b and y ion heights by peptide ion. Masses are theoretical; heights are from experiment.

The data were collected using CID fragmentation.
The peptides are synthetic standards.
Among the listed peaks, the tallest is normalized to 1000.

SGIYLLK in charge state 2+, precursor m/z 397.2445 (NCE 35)
145.061 , 110 <b2>
147.113 , 110 <y1>
258.145 , 200 <b3>
260.197 , 100 <y2>
268.676 , 20 <y4(2+)>
325.218 , 220 <y5(2+)>
353.729 , 20 <y6(2+)>
373.281 , 130 <y3>
421.208 , 40 <b4>
534.292 , 90 <b5>
536.344 , 1000 <y4>
647.376 , 110 <b6>
649.428 , 430 <y5>
706.450 , 130 <y6>

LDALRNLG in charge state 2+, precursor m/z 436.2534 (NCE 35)
189.123 , 30 <y2>
229.118 , 440 <b2>
230.137 , 40 <y4(2+)>
300.155 , 170 <b3>
303.166 , 20 <y3>
322.198 , 100 <y6(2+)>
342.195 , 100 <b6(2+)>
379.711 , 70 <y7(2+)>
398.737 , 1000 <b7(2+)>
413.239 , 110 <b4>
459.267 , 330 <y4>
569.341 , 90 <b5>
572.352 , 240 <y5>
643.389 , 820 <y6>
683.383 , 220 <b6>
758.416 , 150 <y7>

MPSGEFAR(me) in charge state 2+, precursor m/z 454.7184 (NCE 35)
189.135 , 30 <y1>
229.101 , 90 <b2>
260.172 , 20 <y2>
316.133 , 40 <b3>
340.672 , 50 <y6(2+)>
389.198 , 1000 <y7(2+)>
407.240 , 90 <y3>
502.197 , 30 <b5>
536.283 , 40 <y4>
593.304 , 110 <y5>
680.336 , 380 <y6>
720.302 , 20 <b7>
777.389 , 370 <y7>

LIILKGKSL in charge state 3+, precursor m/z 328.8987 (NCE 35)
132.102 , 20 <y1>
219.134 , 40 <y2>
227.175 , 130 <b2>
291.223 , 10 <b5(2+)>
319.734 , 30 <b6(2+)>
323.218 , 20 <y6(2+)>
379.760 , 1000 <y7(2+)>
404.250 , 30 <y4>
427.297 , 20 <b8(2+)>
436.302 , 280 <y8(2+)>
532.345 , 20 <y5>
645.429 , 20 <y6>

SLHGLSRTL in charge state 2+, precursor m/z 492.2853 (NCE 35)
233.150 , 10 <y2>
338.182 , 100 <b3>
376.214 , 30 <b7(2+)>
389.251 , 20 <y3>
392.227 , 1000 <y7(2+)>
395.204 , 40 <b4>
426.738 , 60 <b8(2+)>
448.769 , 40 <y8(2+)>
476.283 , 80 <y4>
508.288 , 30 <b5>
589.367 , 50 <y5>
646.388 , 310 <y6>
751.421 , 10 <b7>
783.447 , 40 <y7>

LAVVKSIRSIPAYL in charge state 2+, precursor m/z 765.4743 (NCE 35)
284.197 , 80 <b3>
295.165 , 110 <y2>
383.265 , 40 <b4>
463.255 , 400 <y4>
511.360 , 10 <b5>
534.350 , 30 <b10(2+)>
574.345 , 50 <y10(2+)>
576.339 , 20 <y5>
582.877 , 30 <b11(2+)>
598.392 , 40 <b6>
618.395 , 80 <b12(2+)>
623.880 , 40 <y11(2+)>
673.414 , 50 <y12(2+)>
699.927 , 260 <b13(2+)>
708.932 , 100 <y13(2+)>
711.476 , 20 <b7>
819.472 , 80 <y7>
867.577 , 60 <b8>
932.556 , 90 <y8>
954.609 , 40 <b9>
1019.588 , 420 <y9>
1067.693 , 1000 <b10>
1147.683 , 200 <y10>
1235.783 , 50 <b12>
1246.752 , 70 <y11>

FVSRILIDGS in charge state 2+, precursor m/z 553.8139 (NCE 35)
163.071 , 20 <y2>
247.144 , 130 <b2>
278.098 , 150 <y3>
334.176 , 10 <b3>
358.726 , 90 <b6(2+)>
387.229 , 20 <y7(2+)>
391.182 , 350 <y4>
415.268 , 80 <b7(2+)>
430.745 , 230 <y8(2+)>
472.782 , 190 <b8(2+)>
480.280 , 20 <y9(2+)>
490.277 , 80 <b4>
501.293 , 270 <b9(2+)>
504.266 , 140 <y5>
603.361 , 120 <b5>
617.350 , 40 <y6>
716.445 , 920 <b6>
773.452 , 210 <y7>
829.529 , 1000 <b7>
860.484 , 440 <y8>
944.556 , 210 <b8>
959.552 , 10 <y9>
1001.578 , 50 <b9>

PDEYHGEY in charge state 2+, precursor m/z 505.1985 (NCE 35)
182.081 , 230 <y1>
213.087 , 100 <b2>
311.124 , 20 <y2>
321.630 , 50 <b5(2+)>
342.130 , 80 <b3>
350.140 , 80 <b6(2+)>
368.145 , 60 <y3>
399.159 , 20 <y6(2+)>
414.662 , 1000 <b7(2+)>
642.252 , 280 <b5>
668.267 , 110 <y5>
699.273 , 90 <b6>
797.310 , 150 <y6>
828.316 , 180 <b7>
912.337 , 160 <y7>

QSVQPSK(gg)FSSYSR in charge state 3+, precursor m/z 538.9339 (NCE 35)
175.119 , 20 <y1>
213.111 , 30 <y3(2+)>
216.098 , 20 <b2>
262.151 , 50 <y2>
300.143 , 20 <y5(2+)>
315.166 , 50 <b3>
373.677 , 40 <y6(2+)>
425.214 , 690 <y3>
435.227 , 30 <b7(2+)>
443.225 , 90 <b4>
494.746 , 290 <y7(2+)>
508.762 , 50 <b8(2+)>
512.246 , 300 <y4>
586.788 , 1000 <y9(2+)>
595.794 , 10 <b10(2+)>
599.278 , 380 <y5>
627.310 , 30 <b6>
650.818 , 90 <y10(2+)>
677.325 , 10 <b11(2+)>
700.352 , 90 <y11(2+)>
720.841 , 20 <b12(2+)>
743.868 , 30 <y12(2+)>
746.347 , 270 <y6>
988.485 , 10 <y7>

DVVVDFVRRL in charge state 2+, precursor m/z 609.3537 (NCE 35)
215.103 , 100 <b2>
288.203 , 40 <y2>
314.171 , 150 <b3>
345.724 , 950 <y5(2+)>
403.238 , 50 <y6(2+)>
413.239 , 40 <b4>
444.304 , 10 <y3>
452.772 , 50 <y7(2+)>
465.756 , 20 <b8(2+)>
502.306 , 100 <y8(2+)>
528.266 , 70 <b5>
543.373 , 150 <y4>
551.840 , 1000 <y9(2+)>
675.335 , 60 <b6>
690.441 , 90 <y5>
774.403 , 40 <b7>
805.468 , 40 <y6>
904.536 , 20 <y7>
930.504 , 80 <b8>

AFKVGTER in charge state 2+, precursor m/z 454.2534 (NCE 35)
175.119 , 261 <y1>
219.113 , 29 <b2>
231.619 , 58 <y4(2+)>
304.162 , 29 <y2>
345.201 , 449 <y6(2+)>
347.208 , 1000 <b3>
367.198 , 29 <b7(2+)>
405.209 , 145 <y3>
418.735 , 145 <y7(2+)>
446.276 , 928 <b4>
462.231 , 493 <y4>
503.298 , 43 <b5>
561.299 , 594 <y5>
604.345 , 43 <b6>
689.394 , 145 <y6>
733.388 , 145 <b7>

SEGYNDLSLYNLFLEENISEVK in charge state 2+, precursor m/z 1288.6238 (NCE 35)
462.256 , 140 <y4>
551.210 , 20 <b5>
575.340 , 50 <y5>
666.237 , 50 <b6>
689.383 , 140 <y6>
717.877 , 20 <y12(2+)>
779.321 , 100 <b7>
799.409 , 10 <y13(2+)>
818.425 , 280 <y7>
866.353 , 50 <b8>
947.468 , 560 <y8>
979.437 , 70 <b9>
1013.523 , 10 <y17(2+)>
1060.552 , 730 <y9>
1070.544 , 20 <y18(2+)>
1142.500 , 90 <b10>
1152.076 , 30 <y19(2+)>
1180.586 , 60 <y20(2+)>
1207.620 , 1000 <y10>
1245.108 , 30 <y21(2+)>
1256.543 , 120 <b11>
1320.705 , 360 <y11>
1369.627 , 200 <b12>
1434.747 , 870 <y12>
1516.695 , 100 <b13>
1597.811 , 830 <y13>
1629.780 , 90 <b14>
1710.895 , 300 <y14>
1758.822 , 60 <b15>
1797.927 , 490 <y15>
1887.865 , 30 <b16>
1911.011 , 70 <y16>

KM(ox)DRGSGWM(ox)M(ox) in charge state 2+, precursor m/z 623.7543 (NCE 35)
313.089 , 100 <y2>
391.165 , 100 <b3>
541.231 , 250 <b9(2+)>
556.189 , 50 <y4>
559.707 , 1000 <y9(2+)>
856.344 , 150 <y7>
934.420 , 150 <b8>
1118.406 , 100 <y9>

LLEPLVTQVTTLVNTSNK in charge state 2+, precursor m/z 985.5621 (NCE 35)
348.188 , 20 <y3>
356.218 , 20 <b3>
449.235 , 40 <y4>
538.801 , 10 <y10(2+)>
563.278 , 240 <y5>
566.355 , 40 <b5>
653.354 , 10 <y12(2+)>
662.347 , 230 <y6>
665.423 , 200 <b6>
766.471 , 60 <b7>
775.431 , 140 <y7>
807.957 , 1000 <y15(2+)>
872.478 , 180 <y16(2+)>
876.479 , 180 <y8>
894.529 , 110 <b8>
929.020 , 20 <y17(2+)>
977.526 , 230 <y9>
993.598 , 60 <b9>
1076.595 , 240 <y10>
1094.646 , 70 <b10>
1195.693 , 60 <b11>
1204.653 , 180 <y11>
1305.701 , 680 <y12>
1308.777 , 110 <b12>
1404.769 , 150 <y13>
1407.846 , 160 <b13>
1517.853 , 10 <y14>
1521.889 , 40 <b14>
1614.906 , 250 <y15>
1622.936 , 40 <b15>
1743.949 , 20 <y16>